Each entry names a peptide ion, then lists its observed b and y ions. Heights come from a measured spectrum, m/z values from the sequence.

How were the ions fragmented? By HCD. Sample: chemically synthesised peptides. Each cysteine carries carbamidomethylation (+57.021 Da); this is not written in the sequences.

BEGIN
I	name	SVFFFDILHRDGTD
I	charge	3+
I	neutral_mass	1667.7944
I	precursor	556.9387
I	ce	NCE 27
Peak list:
134.045;1 [y1],187.108;28 [b2],235.092;1 [y2],334.176;4 [b3],350.654;1 [y6²⁺],407.141;1 [y4],407.196;1 [y7²⁺],463.738;4 [y8²⁺]
521.252;5 [y9²⁺],563.242;10 [y5],594.786;35 [y10²⁺],668.320;33 [y11²⁺],700.301;17 [y6],741.854;100 [y12²⁺],791.388;1 [y13²⁺],813.385;12 [y7]
926.469;5 [y8],1041.496;7 [y9],1188.564;6 [y10]
END

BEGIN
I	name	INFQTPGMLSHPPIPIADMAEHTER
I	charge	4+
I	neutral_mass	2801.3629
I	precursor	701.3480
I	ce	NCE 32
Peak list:
175.119;12 [y1],228.134;83 [b2],271.638;5 [y4²⁺],304.162;3 [y2],336.159;2 [y5²⁺],371.678;4 [y6²⁺],375.203;21 [b3],405.209;8 [y3]
423.868;2 [y11³⁺],437.198;13 [y7²⁺],494.711;4 [y8²⁺],503.261;5 [b4],526.264;17 [y14³⁺],530.230;9 [y9²⁺],542.268;23 [y4],604.309;5 [b5]
635.298;48 [y11²⁺],671.311;15 [y5],682.336;4 [y18³⁺],691.840;2 [y12²⁺],701.343;24 [y19³⁺],733.694;42 [y20³⁺],740.367;3 [y13²⁺],742.348;24 [y6]
758.383;2 [b7],767.377;18 [y21³⁺],788.893;100 [y14²⁺],810.063;1 [y22³⁺],857.422;9 [y15²⁺],873.388;19 [y7],889.424;2 [b8],900.939;9 [y16²⁺]
957.481;10 [y17²⁺],988.415;20 [y8],1023.001;3 [y18²⁺],1051.511;11 [y19²⁺],1059.452;31 [y9],1100.038;47 [y20²⁺],1150.562;9 [y21²⁺],1172.536;7 [y10]
1269.589;34 [y11],1479.726;5 [y13],1576.779;18 [y14]
END

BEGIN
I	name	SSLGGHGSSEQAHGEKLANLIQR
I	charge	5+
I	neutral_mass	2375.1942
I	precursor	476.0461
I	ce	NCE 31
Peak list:
175.071;52 [b2],175.119;22 [y1],303.178;49 [y2],416.262;100 [y3],426.914;37 [y11³⁺],450.593;8 [y12³⁺],529.346;50 [y4],565.304;15 [y15³⁺]
571.338;38 [y10²⁺],594.315;16 [y16³⁺],596.279;8 [b7],613.322;68 [y17³⁺],639.867;51 [y11²⁺],643.389;58 [y5],659.008;15 [y18³⁺],675.386;25 [y12²⁺]
697.023;43 [y20³⁺],714.426;27 [y6],827.510;12 [y7],847.453;8 [y15²⁺],919.479;9 [y17²⁺]
END